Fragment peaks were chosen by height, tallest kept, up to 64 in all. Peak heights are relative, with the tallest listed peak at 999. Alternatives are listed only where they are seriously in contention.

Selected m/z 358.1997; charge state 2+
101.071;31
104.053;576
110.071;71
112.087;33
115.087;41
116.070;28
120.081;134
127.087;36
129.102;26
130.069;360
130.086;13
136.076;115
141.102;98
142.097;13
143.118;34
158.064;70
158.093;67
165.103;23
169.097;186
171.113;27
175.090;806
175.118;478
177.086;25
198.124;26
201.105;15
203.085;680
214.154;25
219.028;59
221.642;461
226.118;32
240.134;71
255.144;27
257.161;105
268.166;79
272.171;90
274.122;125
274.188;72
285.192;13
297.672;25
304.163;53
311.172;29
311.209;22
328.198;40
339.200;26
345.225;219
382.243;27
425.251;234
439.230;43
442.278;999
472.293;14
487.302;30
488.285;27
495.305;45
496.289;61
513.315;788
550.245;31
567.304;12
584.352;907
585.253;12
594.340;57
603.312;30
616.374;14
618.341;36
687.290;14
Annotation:
- y1, 175.118
- y2, 274.188
- y3, 345.225
- y4, 442.278
- y4^2+, 221.642
- y5, 513.315
- y5^2+, 257.161
- y6, 584.352
- b2, 203.085
- b3, 274.122
- y1-NH3, 158.093
- y3-NH3, 328.198
- y4-NH3, 425.251
- y5-NH3, 496.289
- a2, 175.090
- internal-AP-CO, 141.102
- internal-AV-CO, 143.118
- internal-AP, 169.097
- internal-AV, 171.113
- internal-AAP, 240.134
- internal-PAV, 268.166
- internal-AAPA, 311.172
- imm(M), 104.053
- imm(R-NH3), 112.087
Possible sequences:
  MAAPAVR - 99%
Chemical formula: C30H54N10O8S; Calculated mass: 714.3847 Da; Explained intensity: 80%; Bond coverage: 6 of 6; Measured neutral mass: 714.385 Da

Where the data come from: The protein sample was treated with trypsin for digestion. These spectra were measured on Q Exactive.